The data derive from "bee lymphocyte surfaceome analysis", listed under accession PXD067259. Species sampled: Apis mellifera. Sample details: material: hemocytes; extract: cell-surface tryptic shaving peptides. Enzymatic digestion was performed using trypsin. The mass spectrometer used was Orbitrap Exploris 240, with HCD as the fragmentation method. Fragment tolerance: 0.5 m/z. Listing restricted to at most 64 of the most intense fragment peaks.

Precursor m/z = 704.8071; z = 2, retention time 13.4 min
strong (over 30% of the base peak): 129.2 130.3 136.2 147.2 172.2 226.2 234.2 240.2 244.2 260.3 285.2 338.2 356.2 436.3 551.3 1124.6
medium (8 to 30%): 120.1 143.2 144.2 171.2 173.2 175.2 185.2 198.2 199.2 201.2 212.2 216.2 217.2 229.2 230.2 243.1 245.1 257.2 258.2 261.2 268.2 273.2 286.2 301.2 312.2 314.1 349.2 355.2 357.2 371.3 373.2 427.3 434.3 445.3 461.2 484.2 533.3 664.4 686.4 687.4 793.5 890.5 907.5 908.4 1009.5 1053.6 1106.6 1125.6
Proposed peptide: NGIDTDELDSDSK, probability 99%
Modifications: none; Precursor mass error: -0.4 ppm; Intensity explained: 43%; Bonds covered: 11 of 12; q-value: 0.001; Protein match: Eukaryotic translation initiation factor 3 subunit B (410100, A0A7M7R612); Organism: Apis mellifera; Order not fixed by the main ion series: N1-G2
Assigned peaks:
- 129.2: y1-H2O
- 144.2: a2
- 147.2: y1
- 172.2: b2
- 217.2: y2-NH3
- 234.2: y2
- 257.2: a3
- 268.2: b3-NH3
- 285.2: b3
- 349.2: y3
- 436.3: y4
- 484.2: b5-NH3
- 533.3: y5-H2O
- 551.3: y5
- 664.4: y6
- 793.5: y7
- 890.5: y8-H2O
- 908.4: y8
- 1009.5: y9
- 1106.6: y10-H2O
- 1124.6: y10
- 1125.6: y10 M+1